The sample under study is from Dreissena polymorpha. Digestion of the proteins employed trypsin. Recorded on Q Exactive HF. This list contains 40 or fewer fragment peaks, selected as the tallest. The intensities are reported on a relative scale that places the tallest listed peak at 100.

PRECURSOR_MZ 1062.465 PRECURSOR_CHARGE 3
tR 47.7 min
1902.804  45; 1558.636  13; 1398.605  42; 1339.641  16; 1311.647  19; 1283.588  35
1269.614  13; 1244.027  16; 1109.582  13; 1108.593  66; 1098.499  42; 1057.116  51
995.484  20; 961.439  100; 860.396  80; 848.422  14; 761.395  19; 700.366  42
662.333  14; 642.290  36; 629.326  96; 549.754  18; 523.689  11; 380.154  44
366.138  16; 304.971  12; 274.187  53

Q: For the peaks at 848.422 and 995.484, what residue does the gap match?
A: Here the gap is 147.062, a match for phenylalanine (F) with its residue mass of 147.068.

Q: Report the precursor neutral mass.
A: Neutral mass: 3184.373 Da; formula: (m/z − 1.00728) × 3.

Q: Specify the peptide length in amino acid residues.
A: Peptide length = 26 residues.

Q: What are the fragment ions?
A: 961.439 y8, 629.326 y5, 860.396 y7, 1108.593 b9, 274.187 y2, 1902.804 b15, 1098.499 y9, 1398.605 y12, 700.366 y6, 642.290 y11++, 1283.588 y11, 995.484 b8, 761.395 b6, 1311.647 a11, 549.754 y9++, 1339.641 b11, 662.333 b5, 848.422 b7, 1558.636 y13

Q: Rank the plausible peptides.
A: VYRNEVSFIC[Carbamidomethyl]AC[Carbamidomethyl]QC[Carbamidomethyl]N[Deamidated]GQHTC[Carbamidomethyl]APEEVR [0.98]

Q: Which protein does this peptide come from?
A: Uncharacterized protein (DPMN_031324, A0A9D4RH80), residues 1275 to 1300.

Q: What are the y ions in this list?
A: y2, y5, y6, y7, y8, y9, y11, y12 and y13.